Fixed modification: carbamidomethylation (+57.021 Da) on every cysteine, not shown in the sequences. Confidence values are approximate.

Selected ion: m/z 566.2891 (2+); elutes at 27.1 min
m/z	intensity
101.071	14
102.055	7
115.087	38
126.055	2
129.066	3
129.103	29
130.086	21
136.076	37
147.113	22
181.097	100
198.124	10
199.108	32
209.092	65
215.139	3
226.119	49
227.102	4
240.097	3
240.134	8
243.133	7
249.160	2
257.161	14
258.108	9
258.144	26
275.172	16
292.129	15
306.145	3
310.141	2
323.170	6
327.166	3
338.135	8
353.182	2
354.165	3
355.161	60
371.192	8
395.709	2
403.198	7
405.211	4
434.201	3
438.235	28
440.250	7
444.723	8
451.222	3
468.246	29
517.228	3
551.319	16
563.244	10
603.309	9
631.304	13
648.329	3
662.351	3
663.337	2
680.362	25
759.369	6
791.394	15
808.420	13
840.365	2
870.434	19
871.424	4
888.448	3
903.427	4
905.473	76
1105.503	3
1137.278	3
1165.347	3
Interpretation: EPPQELYQK
Certainty: 0.99
Share of listed intensity explained: 75% | Bond coverage: 7 of 8 | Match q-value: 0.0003 | From protein: Malate dehydrogenase (TPE_1890, S6A8T0) | Position in protein: 476-484
Assignments:
101.071	14	immonium Q
102.055	7	a1
115.087	38	?
126.055	2	?
129.066	3	?
129.103	29	y1-H2O
130.086	21	y1-NH3
136.076	37	immonium Y
147.113	22	y1
181.097	100	?
198.124	10	internal PQ-CO
199.108	32	a2
209.092	65	b2-H2O
215.139	3	internal EL-CO
226.119	49	internal PQ
227.102	4	b2
240.097	3	internal QE-H2O
240.134	8	?
243.133	7	internal EL
249.160	2	?
257.161	14	y2-H2O
258.108	9	internal QE
258.144	26	y2-NH3
275.172	16	y2
292.129	15	internal YQ
306.145	3	b3-H2O
310.141	2	?
323.170	6	internal PPQ
327.166	3	?
338.135	8	?
353.182	2	internal QEL-H2O
354.165	3	?
355.161	60	internal PQE
371.192	8	internal QEL
395.709	2	y6-H2O++
403.198	7	?
405.211	4	internal LYQ
434.201	3	b4-H2O
438.235	28	y3
440.250	7	?
444.723	8	y7-NH3++
451.222	3	?
468.246	29	internal PQEL
517.228	3	?
551.319	16	y4
563.244	10	b5-H2O
603.309	9	?
631.304	13	internal PQELY
648.329	3	?
662.351	3	y5-H2O
663.337	2	y5-NH3
680.362	25	y5
759.369	6	internal PQELYQ
791.394	15	y6-NH3
808.420	13	y6
840.365	2	?
870.434	19	?
871.424	4	?
888.448	3	y7-NH3
903.427	4	?
905.473	76	y7
1105.503	3	?
1137.278	3	?
1165.347	3	?

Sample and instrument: Conditions of this sample: organism: Treponema pedis; material: cell pellet. Peptides were generated by digestion with trypsin. For these measurements the instrument was Q Exactive.